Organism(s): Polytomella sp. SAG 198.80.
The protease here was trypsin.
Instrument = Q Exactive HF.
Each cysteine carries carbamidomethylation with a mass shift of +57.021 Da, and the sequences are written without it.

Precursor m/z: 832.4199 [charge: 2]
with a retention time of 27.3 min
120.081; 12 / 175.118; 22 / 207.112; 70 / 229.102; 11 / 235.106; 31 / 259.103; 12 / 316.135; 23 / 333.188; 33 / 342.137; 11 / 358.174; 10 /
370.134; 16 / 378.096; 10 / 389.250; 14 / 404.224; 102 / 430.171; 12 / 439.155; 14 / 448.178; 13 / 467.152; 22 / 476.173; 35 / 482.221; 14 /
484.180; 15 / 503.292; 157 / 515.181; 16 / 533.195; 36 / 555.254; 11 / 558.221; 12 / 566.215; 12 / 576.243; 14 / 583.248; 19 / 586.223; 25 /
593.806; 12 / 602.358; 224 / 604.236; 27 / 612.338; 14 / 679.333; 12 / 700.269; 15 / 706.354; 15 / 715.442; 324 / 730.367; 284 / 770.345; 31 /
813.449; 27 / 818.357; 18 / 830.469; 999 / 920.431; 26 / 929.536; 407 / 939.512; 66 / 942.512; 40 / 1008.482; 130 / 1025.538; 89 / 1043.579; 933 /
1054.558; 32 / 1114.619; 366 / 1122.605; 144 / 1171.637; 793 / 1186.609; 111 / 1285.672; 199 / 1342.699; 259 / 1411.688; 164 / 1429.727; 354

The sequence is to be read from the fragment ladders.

The precursor appears at m/z 832.4199 with charge 2+; its neutral mass is 1662.825 Da.

y ions: C-terminus first, starting mass water plus a proton (19.018):
y1 175.118: +156.100 = R
y3 333.188: +158.070 = a gap, perhaps A + S, or G + T
y4 404.224: +71.036 = A
y5 503.292: +99.068 = V
y6 602.358: +99.066 = V
y7 715.442: +113.084 = L/I
y8 830.469: +115.027 = D
y9 929.536: +99.067 = V
y10 1043.579: +114.043 = N
y11 1114.619: +71.040 = A
y12 1171.637: +57.018 = G
y13 1285.672: +114.035 = N
y14 1342.699: +57.027 = G
y15 1429.727: +87.028 = S
Remaining mass between the last y ion and MH+: 234.11 = a gap, perhaps A + Y, or F + S, or H + P

Partial sequence: {234.11}SGNGANVDLVVA{158.070}R. Read L as L or I.

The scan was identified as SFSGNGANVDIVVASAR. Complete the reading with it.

234.11: SF, 234.100 by calculation
158.070: SA, 158.069 by calculation
The whole peptide comes to 1662.833 Da, against 1662.825 measured.

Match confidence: confident, 99%
Peak labels:
m/z 175.12: y1
m/z 333.19: y3
m/z 404.22: y4
m/z 503.29: y5
m/z 602.36: y6
m/z 715.44: y7
m/z 830.47: y8
m/z 929.54: y9
m/z 1043.58: y10
m/z 1114.62: y11
m/z 1171.64: y12
m/z 1285.67: y13
m/z 1342.70: y14
m/z 1429.73: y15
m/z 235.11: b2
m/z 813.45: y8-17
m/z 476.17: b5-17
m/z 533.20: b6-17
m/z 604.24: b7-17
m/z 207.11: a2
m/z 259.10: internal SGN
m/z 120.08: Imm-F